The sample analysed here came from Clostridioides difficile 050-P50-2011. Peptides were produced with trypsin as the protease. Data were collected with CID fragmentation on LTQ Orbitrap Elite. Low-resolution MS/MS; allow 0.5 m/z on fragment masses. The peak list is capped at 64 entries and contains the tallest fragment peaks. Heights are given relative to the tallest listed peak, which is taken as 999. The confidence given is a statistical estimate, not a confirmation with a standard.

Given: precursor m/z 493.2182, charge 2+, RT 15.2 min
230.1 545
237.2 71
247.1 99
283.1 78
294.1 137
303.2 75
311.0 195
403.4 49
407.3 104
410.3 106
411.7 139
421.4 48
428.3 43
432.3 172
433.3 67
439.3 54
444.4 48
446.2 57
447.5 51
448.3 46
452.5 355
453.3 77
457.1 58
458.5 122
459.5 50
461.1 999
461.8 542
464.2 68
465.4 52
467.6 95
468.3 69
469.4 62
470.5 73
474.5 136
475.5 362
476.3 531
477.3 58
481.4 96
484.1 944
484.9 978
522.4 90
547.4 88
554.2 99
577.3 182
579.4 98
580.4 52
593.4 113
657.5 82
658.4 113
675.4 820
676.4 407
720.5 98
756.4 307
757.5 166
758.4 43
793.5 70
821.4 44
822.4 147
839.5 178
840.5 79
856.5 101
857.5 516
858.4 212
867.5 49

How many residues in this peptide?
8 residues in total.

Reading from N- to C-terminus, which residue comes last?
Lysine, K.

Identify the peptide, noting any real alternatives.
#1 YM[+15.9949]QDEGVK - 99%

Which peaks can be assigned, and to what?
a2	283.1
y3	303.2
b2	311.0
y7++	411.7
y4	432.3
y4 isotope	433.3
b3	439.3
parent-H2O++	484.1
y5	547.4
b4	554.2
y6	675.4
y6 isotope	676.4
b7-H2O	821.4
y7	822.4
b7	839.5
b7 isotope	840.5

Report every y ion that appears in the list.
y3, y4, y5, y6 and y7.

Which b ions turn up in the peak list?
b2, b3, b4 and b7.